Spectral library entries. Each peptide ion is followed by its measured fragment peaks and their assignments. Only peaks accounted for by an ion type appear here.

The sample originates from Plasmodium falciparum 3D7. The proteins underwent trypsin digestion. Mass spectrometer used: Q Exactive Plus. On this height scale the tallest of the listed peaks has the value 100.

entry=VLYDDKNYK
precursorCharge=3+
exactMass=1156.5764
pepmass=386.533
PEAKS
mz:129.1027 | i:53 | assignment:y1-H2O
mz:130.0867 | i:19 | assignment:y1-NH3
mz:136.0761 | i:100 | assignment:immonium Y
mz:147.1132 | i:24 | assignment:y1
mz:185.1654 | i:41 | assignment:a2
mz:213.1602 | i:10 | assignment:b2
mz:244.1296 | i:5 | assignment:internal DK
mz:249.1603 | i:27 | assignment:internal LY-CO
mz:251.1027 | i:6 | assignment:internal YD-CO
mz:277.1562 | i:5 | assignment:internal LY
mz:279.0977 | i:6 | assignment:internal YD
mz:310.1764 | i:6 | assignment:y2
mz:334.1747 | i:10 | assignment:y5++
mz:391.6887 | i:6 | assignment:y6++
mz:407.1924 | i:3 | assignment:y3-NH3
mz:424.2197 | i:12 | assignment:y3
mz:473.2201 | i:25 | assignment:y7++
mz:529.7627 | i:7 | assignment:y8++
mz:552.3153 | i:11 | assignment:y4
mz:667.3415 | i:15 | assignment:y5
mz:764.3642 | i:3 | assignment:y6-H2O
mz:765.3495 | i:4 | assignment:y6-NH3
mz:782.3708 | i:37 | assignment:y6
mz:945.4350 | i:14 | assignment:y7
END
Posterior probability: 99%

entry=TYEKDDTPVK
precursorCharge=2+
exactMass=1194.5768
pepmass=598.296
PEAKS
mz:102.0556 | i:4 | assignment:immonium E
mz:129.1027 | i:41 | assignment:y1-H2O
mz:130.0867 | i:21 | assignment:y1-NH3
mz:136.0759 | i:16 | assignment:immonium Y
mz:147.1131 | i:27 | assignment:y1
mz:169.1340 | i:4 | assignment:internal PV-CO
mz:197.1289 | i:4 | assignment:internal PV
mz:199.1090 | i:3 | assignment:internal TP
mz:237.1238 | i:100 | assignment:a2
mz:240.1346 | i:10 | assignment:internal EK-H2O
mz:246.1818 | i:7 | assignment:y2
mz:258.1432 | i:2 | assignment:internal EK
mz:265.1188 | i:27 | assignment:b2
mz:293.1138 | i:2 | assignment:internal YE
mz:343.2350 | i:22 | assignment:y3
mz:394.1619 | i:4 | assignment:b3
mz:401.7220 | i:3 | assignment:y7++
mz:426.2715 | i:3 | assignment:y4-H2O
mz:444.2827 | i:22 | assignment:y4
mz:457.2352 | i:9 | assignment:y8-H2O++
mz:460.2072 | i:2 | assignment:internal KDDT
mz:466.2399 | i:4 | assignment:y8++
mz:488.1999 | i:3 | assignment:internal EKDD
mz:547.7716 | i:14 | assignment:y9++
mz:559.3109 | i:7 | assignment:y5
mz:589.7878 | i:3 | assignment:parent-NH3++
mz:637.2853 | i:3 | assignment:b5
mz:656.3234 | i:3 | assignment:y6-H2O
mz:674.3367 | i:17 | assignment:y6
mz:734.3000 | i:1 | assignment:b6-H2O
mz:752.3071 | i:10 | assignment:b6
mz:784.4166 | i:2 | assignment:y7-H2O
mz:802.4340 | i:23 | assignment:y7
mz:835.3458 | i:6 | assignment:b7-H2O
mz:853.3578 | i:11 | assignment:b7
mz:913.4688 | i:8 | assignment:y8-H2O
mz:931.4761 | i:39 | assignment:y8
mz:1031.4634 | i:2 | assignment:b9-H2O
mz:1049.4801 | i:4 | assignment:b9
mz:1094.5432 | i:3 | assignment:y9
END
Posterior probability: 99%